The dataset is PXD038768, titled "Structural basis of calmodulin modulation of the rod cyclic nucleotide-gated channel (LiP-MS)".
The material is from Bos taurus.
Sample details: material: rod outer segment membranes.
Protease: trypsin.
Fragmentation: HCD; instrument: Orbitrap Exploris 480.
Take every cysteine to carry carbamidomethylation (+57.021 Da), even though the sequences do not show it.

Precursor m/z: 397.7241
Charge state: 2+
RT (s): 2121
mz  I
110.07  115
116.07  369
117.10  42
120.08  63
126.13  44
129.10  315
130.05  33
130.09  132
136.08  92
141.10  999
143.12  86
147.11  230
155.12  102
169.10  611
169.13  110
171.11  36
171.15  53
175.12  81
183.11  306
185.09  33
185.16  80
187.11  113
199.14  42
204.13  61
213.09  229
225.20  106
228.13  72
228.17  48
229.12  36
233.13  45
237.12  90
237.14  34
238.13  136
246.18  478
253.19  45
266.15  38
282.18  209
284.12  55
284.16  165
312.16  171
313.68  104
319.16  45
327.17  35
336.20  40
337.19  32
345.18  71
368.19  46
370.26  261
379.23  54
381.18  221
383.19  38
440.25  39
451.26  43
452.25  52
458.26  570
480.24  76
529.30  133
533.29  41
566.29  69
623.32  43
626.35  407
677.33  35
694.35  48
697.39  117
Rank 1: PAPAPDVK (confident, 99%)
Mods: none
Molecular formula: C36H59N9O11
Precursor error: +0.3 ppm
Matched intensity: 58%
Cleavages seen: 6 of 7
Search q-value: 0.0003
From protein: Sodium/potassium/calcium exchanger 1 (SLC24A1, Q28139)
Protein positions: 720-727
Measured neutral mass: 793.434 Da
Peptide ends: one end was not made by the enzyme
Explained peaks: 129.10 is y1-H2O+, 130.09 is y1-NH3+, 141.10 is a2+, 147.11 is y1+, 169.10 is b2+, 185.09 is internal PD-CO, 213.09 is internal PD, 228.17 is y2-H2O+, 246.18 is y2+, 266.15 is b3+, 284.12 is internal APD, 312.16 is internal PDV, 313.68 is y6++, 337.19 is b4+, 381.18 is internal PAPD, 383.19 is internal APDV, 440.25 is y4-H2O+, 458.26 is y4+, 480.24 is internal PAPDV, 529.30 is y5+, 626.35 is y6+, 697.39 is y7+